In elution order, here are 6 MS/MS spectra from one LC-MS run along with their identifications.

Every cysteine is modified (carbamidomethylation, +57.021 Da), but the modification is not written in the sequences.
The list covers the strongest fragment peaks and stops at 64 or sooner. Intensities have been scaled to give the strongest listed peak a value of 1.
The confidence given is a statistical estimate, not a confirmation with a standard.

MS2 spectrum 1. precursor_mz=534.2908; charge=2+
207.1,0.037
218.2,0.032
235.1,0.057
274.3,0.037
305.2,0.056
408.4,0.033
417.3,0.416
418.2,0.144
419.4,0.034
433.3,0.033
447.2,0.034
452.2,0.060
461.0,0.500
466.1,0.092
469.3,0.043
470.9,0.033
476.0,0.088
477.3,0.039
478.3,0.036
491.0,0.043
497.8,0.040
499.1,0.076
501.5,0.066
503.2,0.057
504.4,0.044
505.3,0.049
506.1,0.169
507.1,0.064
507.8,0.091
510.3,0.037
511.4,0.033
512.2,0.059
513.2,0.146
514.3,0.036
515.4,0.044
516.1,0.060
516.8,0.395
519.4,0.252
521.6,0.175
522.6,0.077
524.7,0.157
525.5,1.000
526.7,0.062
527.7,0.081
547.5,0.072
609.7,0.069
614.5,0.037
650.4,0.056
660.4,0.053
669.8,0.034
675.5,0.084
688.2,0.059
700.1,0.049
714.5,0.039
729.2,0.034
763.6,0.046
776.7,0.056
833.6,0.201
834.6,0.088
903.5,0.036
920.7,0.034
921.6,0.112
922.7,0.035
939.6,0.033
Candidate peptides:
- FSGTKEISAK: 99%
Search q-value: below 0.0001
Marked peaks:
207.1,0.037 n/a
218.2,0.032 y2
235.1,0.057 b2
274.3,0.037 n/a
305.2,0.056 y3
408.4,0.033 n/a
417.3,0.416 y8++
418.2,0.144 n/a
419.4,0.034 n/a
433.3,0.033 n/a
447.2,0.034 n/a
452.2,0.060 n/a
461.0,0.500 y9++
466.1,0.092 n/a
469.3,0.043 n/a
470.9,0.033 n/a
476.0,0.088 n/a
477.3,0.039 n/a
478.3,0.036 n/a
491.0,0.043 n/a
497.8,0.040 n/a
499.1,0.076 n/a
501.5,0.066 n/a
503.2,0.057 n/a
504.4,0.044 n/a
505.3,0.049 n/a
506.1,0.169 n/a
507.1,0.064 n/a
507.8,0.091 n/a
510.3,0.037 n/a
511.4,0.033 n/a
512.2,0.059 n/a
513.2,0.146 n/a
514.3,0.036 n/a
515.4,0.044 n/a
516.1,0.060 n/a
516.8,0.395 n/a
519.4,0.252 n/a
521.6,0.175 n/a
522.6,0.077 n/a
524.7,0.157 n/a
525.5,1.000 precursor-H2O++
526.7,0.062 n/a
527.7,0.081 n/a
547.5,0.072 y5
609.7,0.069 n/a
614.5,0.037 n/a
650.4,0.056 b6
660.4,0.053 n/a
669.8,0.034 n/a
675.5,0.084 y6
688.2,0.059 n/a
700.1,0.049 n/a
714.5,0.039 n/a
729.2,0.034 n/a
763.6,0.046 b7
776.7,0.056 n/a
833.6,0.201 y8
834.6,0.088 y8 iso1
903.5,0.036 n/a
920.7,0.034 n/a
921.6,0.112 b9
922.7,0.035 b9 iso1
939.6,0.033 n/a

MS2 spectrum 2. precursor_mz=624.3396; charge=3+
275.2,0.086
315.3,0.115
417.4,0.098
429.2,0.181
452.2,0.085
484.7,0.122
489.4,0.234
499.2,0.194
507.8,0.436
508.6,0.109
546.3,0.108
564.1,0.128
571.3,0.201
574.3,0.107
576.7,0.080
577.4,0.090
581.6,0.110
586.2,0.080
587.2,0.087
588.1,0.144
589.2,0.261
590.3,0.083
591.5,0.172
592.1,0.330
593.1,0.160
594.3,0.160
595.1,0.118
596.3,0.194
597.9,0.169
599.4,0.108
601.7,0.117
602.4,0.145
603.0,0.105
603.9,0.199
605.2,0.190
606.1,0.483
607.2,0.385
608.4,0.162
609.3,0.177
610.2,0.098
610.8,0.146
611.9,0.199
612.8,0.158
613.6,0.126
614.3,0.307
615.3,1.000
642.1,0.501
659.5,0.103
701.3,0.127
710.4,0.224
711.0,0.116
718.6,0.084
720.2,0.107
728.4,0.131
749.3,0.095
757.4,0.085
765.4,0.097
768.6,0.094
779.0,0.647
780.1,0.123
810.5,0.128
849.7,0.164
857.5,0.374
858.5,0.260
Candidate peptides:
- WKHHPSIQPTLEGGKR: 99%
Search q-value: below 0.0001
Marked peaks:
275.2,0.086 n/a
315.3,0.115 n/a
417.4,0.098 y4
429.2,0.181 y8++
452.2,0.085 b3
484.7,0.122 n/a
489.4,0.234 n/a
499.2,0.194 n/a
507.8,0.436 b8++
508.6,0.109 n/a
546.3,0.108 y5
564.1,0.128 n/a
571.3,0.201 b4-H2O
574.3,0.107 n/a
576.7,0.080 n/a
577.4,0.090 n/a
581.6,0.110 n/a
586.2,0.080 n/a
587.2,0.087 n/a
588.1,0.144 n/a
589.2,0.261 b4
590.3,0.083 b4 iso1
591.5,0.172 n/a
592.1,0.330 n/a
593.1,0.160 n/a
594.3,0.160 n/a
595.1,0.118 n/a
596.3,0.194 n/a
597.9,0.169 n/a
599.4,0.108 n/a
601.7,0.117 n/a
602.4,0.145 n/a
603.0,0.105 n/a
603.9,0.199 n/a
605.2,0.190 n/a
606.1,0.483 n/a
607.2,0.385 n/a
608.4,0.162 n/a
609.3,0.177 n/a
610.2,0.098 n/a
610.8,0.146 n/a
611.9,0.199 n/a
612.8,0.158 n/a
613.6,0.126 n/a
614.3,0.307 n/a
615.3,1.000 n/a
642.1,0.501 y12++
659.5,0.103 y6
701.3,0.127 n/a
710.4,0.224 y13++
711.0,0.116 n/a
718.6,0.084 n/a
720.2,0.107 n/a
728.4,0.131 n/a
749.3,0.095 n/a
757.4,0.085 n/a
765.4,0.097 n/a
768.6,0.094 n/a
779.0,0.647 y14++
780.1,0.123 n/a
810.5,0.128 n/a
849.7,0.164 n/a
857.5,0.374 y8
858.5,0.260 y8 iso1

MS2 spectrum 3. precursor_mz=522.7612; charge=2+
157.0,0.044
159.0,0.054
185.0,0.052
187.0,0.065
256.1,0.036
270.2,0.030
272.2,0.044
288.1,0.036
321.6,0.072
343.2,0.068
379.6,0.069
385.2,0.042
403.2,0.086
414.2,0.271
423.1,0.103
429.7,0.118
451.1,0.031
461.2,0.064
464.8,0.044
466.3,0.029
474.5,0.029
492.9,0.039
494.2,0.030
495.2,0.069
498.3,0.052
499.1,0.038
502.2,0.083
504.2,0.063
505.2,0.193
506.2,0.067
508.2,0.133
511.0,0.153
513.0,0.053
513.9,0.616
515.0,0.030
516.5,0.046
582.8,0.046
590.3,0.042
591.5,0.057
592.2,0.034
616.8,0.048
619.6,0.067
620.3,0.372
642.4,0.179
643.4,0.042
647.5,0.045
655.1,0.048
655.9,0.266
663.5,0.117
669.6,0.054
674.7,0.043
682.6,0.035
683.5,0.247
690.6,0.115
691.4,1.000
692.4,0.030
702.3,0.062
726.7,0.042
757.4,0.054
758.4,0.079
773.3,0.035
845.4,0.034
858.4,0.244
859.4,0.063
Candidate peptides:
- SVTDPAMAPR: 99%
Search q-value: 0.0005
Marked peaks:
157.0,0.044 n/a
159.0,0.054 n/a
185.0,0.052 n/a
187.0,0.065 b2
256.1,0.036 n/a
270.2,0.030 b3-H2O
272.2,0.044 y2
288.1,0.036 b3
321.6,0.072 n/a
343.2,0.068 y3
379.6,0.069 n/a
385.2,0.042 b4-H2O
403.2,0.086 b4
414.2,0.271 n/a
423.1,0.103 n/a
429.7,0.118 y8++
451.1,0.031 n/a
461.2,0.064 n/a
464.8,0.044 n/a
466.3,0.029 n/a
474.5,0.029 n/a
492.9,0.039 n/a
494.2,0.030 n/a
495.2,0.069 n/a
498.3,0.052 n/a
499.1,0.038 n/a
502.2,0.083 n/a
504.2,0.063 n/a
505.2,0.193 n/a
506.2,0.067 n/a
508.2,0.133 n/a
511.0,0.153 n/a
513.0,0.053 n/a
513.9,0.616 precursor-H2O++
515.0,0.030 n/a
516.5,0.046 n/a
582.8,0.046 n/a
590.3,0.042 n/a
591.5,0.057 n/a
592.2,0.034 n/a
616.8,0.048 n/a
619.6,0.067 n/a
620.3,0.372 n/a
642.4,0.179 y6
643.4,0.042 y6 iso1
647.5,0.045 n/a
655.1,0.048 n/a
655.9,0.266 n/a
663.5,0.117 n/a
669.6,0.054 n/a
674.7,0.043 n/a
682.6,0.035 n/a
683.5,0.247 n/a
690.6,0.115 n/a
691.4,1.000 n/a
692.4,0.030 n/a
702.3,0.062 b7
726.7,0.042 n/a
757.4,0.054 y7
758.4,0.079 n/a
773.3,0.035 b8
845.4,0.034 n/a
858.4,0.244 y8
859.4,0.063 y8 iso1

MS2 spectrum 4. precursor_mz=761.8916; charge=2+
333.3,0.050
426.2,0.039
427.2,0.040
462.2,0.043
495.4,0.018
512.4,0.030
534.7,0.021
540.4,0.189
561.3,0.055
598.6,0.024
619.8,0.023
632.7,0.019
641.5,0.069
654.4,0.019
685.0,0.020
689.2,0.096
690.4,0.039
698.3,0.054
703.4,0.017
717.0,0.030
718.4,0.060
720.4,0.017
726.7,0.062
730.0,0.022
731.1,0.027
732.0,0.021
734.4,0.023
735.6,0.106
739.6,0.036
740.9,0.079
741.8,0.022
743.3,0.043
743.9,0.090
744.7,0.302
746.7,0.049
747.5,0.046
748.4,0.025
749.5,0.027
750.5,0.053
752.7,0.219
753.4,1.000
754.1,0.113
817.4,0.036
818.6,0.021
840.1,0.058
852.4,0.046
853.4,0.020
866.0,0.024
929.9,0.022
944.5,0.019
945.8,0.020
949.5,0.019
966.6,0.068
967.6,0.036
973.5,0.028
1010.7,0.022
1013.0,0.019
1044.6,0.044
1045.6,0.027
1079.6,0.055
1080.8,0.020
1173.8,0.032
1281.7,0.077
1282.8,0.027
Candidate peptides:
- QLSDLNYKVEGEK: 99%
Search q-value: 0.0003
Marked peaks:
333.3,0.050 y3
426.2,0.039 b4-H2O
427.2,0.040 b4-NH3
462.2,0.043 y4
495.4,0.018 n/a
512.4,0.030 n/a
534.7,0.021 n/a
540.4,0.189 y9++ or b5-NH3
561.3,0.055 y5
598.6,0.024 n/a
619.8,0.023 n/a
632.7,0.019 n/a
641.5,0.069 y11++
654.4,0.019 b6-NH3
685.0,0.020 n/a
689.2,0.096 y12-H2O++ or b12++
690.4,0.039 n/a
698.3,0.054 n/a
703.4,0.017 n/a
717.0,0.030 n/a
718.4,0.060 n/a
720.4,0.017 n/a
726.7,0.062 n/a
730.0,0.022 n/a
731.1,0.027 n/a
732.0,0.021 n/a
734.4,0.023 n/a
735.6,0.106 n/a
739.6,0.036 n/a
740.9,0.079 n/a
741.8,0.022 n/a
743.3,0.043 n/a
743.9,0.090 n/a
744.7,0.302 n/a
746.7,0.049 n/a
747.5,0.046 n/a
748.4,0.025 n/a
749.5,0.027 n/a
750.5,0.053 n/a
752.7,0.219 precursor-H2O++
753.4,1.000 n/a
754.1,0.113 n/a
817.4,0.036 b7-NH3
818.6,0.021 n/a
840.1,0.058 n/a
852.4,0.046 n/a
853.4,0.020 n/a
866.0,0.024 n/a
929.9,0.022 n/a
944.5,0.019 b8-H2O
945.8,0.020 n/a
949.5,0.019 y8-NH3
966.6,0.068 y8
967.6,0.036 y8 iso1
973.5,0.028 n/a
1010.7,0.022 n/a
1013.0,0.019 n/a
1044.6,0.044 b9-NH3
1045.6,0.027 b9-NH3 iso1
1079.6,0.055 y9
1080.8,0.020 y9 iso1
1173.8,0.032 n/a
1281.7,0.077 y11
1282.8,0.027 y11 iso1

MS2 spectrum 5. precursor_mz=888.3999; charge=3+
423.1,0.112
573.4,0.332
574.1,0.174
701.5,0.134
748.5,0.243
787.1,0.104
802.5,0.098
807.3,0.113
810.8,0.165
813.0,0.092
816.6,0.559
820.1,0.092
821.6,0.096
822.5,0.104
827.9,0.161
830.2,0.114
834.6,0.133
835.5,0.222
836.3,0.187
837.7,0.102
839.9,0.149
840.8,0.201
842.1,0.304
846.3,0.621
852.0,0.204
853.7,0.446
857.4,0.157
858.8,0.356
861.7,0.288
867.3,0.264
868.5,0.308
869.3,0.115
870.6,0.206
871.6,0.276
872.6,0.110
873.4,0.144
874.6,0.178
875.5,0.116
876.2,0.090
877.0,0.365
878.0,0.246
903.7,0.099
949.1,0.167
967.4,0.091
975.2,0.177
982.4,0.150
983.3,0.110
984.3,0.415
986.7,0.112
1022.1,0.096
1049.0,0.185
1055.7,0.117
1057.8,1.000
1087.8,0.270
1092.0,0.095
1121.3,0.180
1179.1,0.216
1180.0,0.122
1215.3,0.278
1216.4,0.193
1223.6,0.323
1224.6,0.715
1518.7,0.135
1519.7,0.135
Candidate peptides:
- CFDKFCANTCVDCRKPISADAK: 90%
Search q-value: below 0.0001
Marked peaks:
423.1,0.112 b3
573.4,0.332 n/a
574.1,0.174 n/a
701.5,0.134 y7
748.5,0.243 n/a
787.1,0.104 n/a
802.5,0.098 n/a
807.3,0.113 n/a
810.8,0.165 y14++
813.0,0.092 n/a
816.6,0.559 n/a
820.1,0.092 n/a
821.6,0.096 n/a
822.5,0.104 n/a
827.9,0.161 n/a
830.2,0.114 n/a
834.6,0.133 n/a
835.5,0.222 n/a
836.3,0.187 n/a
837.7,0.102 n/a
839.9,0.149 b13++ or b21+++
840.8,0.201 n/a
842.1,0.304 n/a
846.3,0.621 n/a
852.0,0.204 n/a
853.7,0.446 n/a
857.4,0.157 n/a
858.8,0.356 n/a
861.7,0.288 n/a
867.3,0.264 n/a
868.5,0.308 n/a
869.3,0.115 n/a
870.6,0.206 n/a
871.6,0.276 n/a
872.6,0.110 n/a
873.4,0.144 n/a
874.6,0.178 n/a
875.5,0.116 n/a
876.2,0.090 n/a
877.0,0.365 n/a
878.0,0.246 n/a
903.7,0.099 y16++
949.1,0.167 n/a
967.4,0.091 n/a
975.2,0.177 n/a
982.4,0.150 n/a
983.3,0.110 n/a
984.3,0.415 n/a
986.7,0.112 n/a
1022.1,0.096 n/a
1049.0,0.185 n/a
1055.7,0.117 n/a
1057.8,1.000 n/a
1087.8,0.270 n/a
1092.0,0.095 n/a
1121.3,0.180 y19++
1179.1,0.216 n/a
1180.0,0.122 n/a
1215.3,0.278 n/a
1216.4,0.193 n/a
1223.6,0.323 b20++
1224.6,0.715 n/a
1518.7,0.135 b12
1519.7,0.135 n/a

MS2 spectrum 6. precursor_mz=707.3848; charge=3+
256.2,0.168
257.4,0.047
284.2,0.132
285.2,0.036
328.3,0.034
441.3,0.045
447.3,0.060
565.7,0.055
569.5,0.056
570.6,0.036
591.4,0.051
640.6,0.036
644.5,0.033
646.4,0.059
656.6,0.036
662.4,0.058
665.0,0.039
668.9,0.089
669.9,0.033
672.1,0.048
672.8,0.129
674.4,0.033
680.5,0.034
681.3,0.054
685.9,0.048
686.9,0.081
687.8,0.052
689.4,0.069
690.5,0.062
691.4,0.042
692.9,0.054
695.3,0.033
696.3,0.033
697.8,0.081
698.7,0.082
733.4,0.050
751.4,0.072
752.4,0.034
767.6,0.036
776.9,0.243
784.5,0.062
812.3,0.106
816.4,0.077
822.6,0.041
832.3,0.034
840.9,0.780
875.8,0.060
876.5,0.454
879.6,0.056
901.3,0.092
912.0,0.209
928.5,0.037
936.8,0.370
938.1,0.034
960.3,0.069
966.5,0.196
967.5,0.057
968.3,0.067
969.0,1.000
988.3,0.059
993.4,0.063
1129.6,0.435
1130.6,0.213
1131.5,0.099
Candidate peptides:
- AINAAGASEPKYYSQPILVK: 99%
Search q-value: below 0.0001
Marked peaks:
256.2,0.168 n/a
257.4,0.047 n/a
284.2,0.132 n/a
285.2,0.036 n/a
328.3,0.034 n/a
441.3,0.045 b5
447.3,0.060 n/a
565.7,0.055 n/a
569.5,0.056 n/a
570.6,0.036 n/a
591.4,0.051 n/a
640.6,0.036 n/a
644.5,0.033 n/a
646.4,0.059 n/a
656.6,0.036 n/a
662.4,0.058 n/a
665.0,0.039 n/a
668.9,0.089 b13++ or y11++
669.9,0.033 n/a
672.1,0.048 n/a
672.8,0.129 n/a
674.4,0.033 n/a
680.5,0.034 n/a
681.3,0.054 n/a
685.9,0.048 n/a
686.9,0.081 n/a
687.8,0.052 n/a
689.4,0.069 n/a
690.5,0.062 n/a
691.4,0.042 n/a
692.9,0.054 n/a
695.3,0.033 n/a
696.3,0.033 n/a
697.8,0.081 n/a
698.7,0.082 n/a
733.4,0.050 n/a
751.4,0.072 n/a
752.4,0.034 n/a
767.6,0.036 n/a
776.9,0.243 n/a
784.5,0.062 y7
812.3,0.106 y14++
816.4,0.077 n/a
822.6,0.041 n/a
832.3,0.034 n/a
840.9,0.780 y15++
875.8,0.060 n/a
876.5,0.454 y16++
879.6,0.056 n/a
901.3,0.092 n/a
912.0,0.209 n/a
928.5,0.037 n/a
936.8,0.370 n/a
938.1,0.034 n/a
960.3,0.069 n/a
966.5,0.196 n/a
967.5,0.057 n/a
968.3,0.067 n/a
969.0,1.000 n/a
988.3,0.059 n/a
993.4,0.063 n/a
1129.6,0.435 n/a
1130.6,0.213 n/a
1131.5,0.099 n/a

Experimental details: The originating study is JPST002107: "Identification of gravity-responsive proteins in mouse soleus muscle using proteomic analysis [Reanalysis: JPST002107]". Biological source: Mus musculus. The sample: strain: C57BL/6J; material: soleus muscle; treatment: hypergravity. Protease: trypsin. Data were collected on LTQ Orbitrap Elite. Low-resolution MS/MS; allow 0.5 m/z on fragment masses.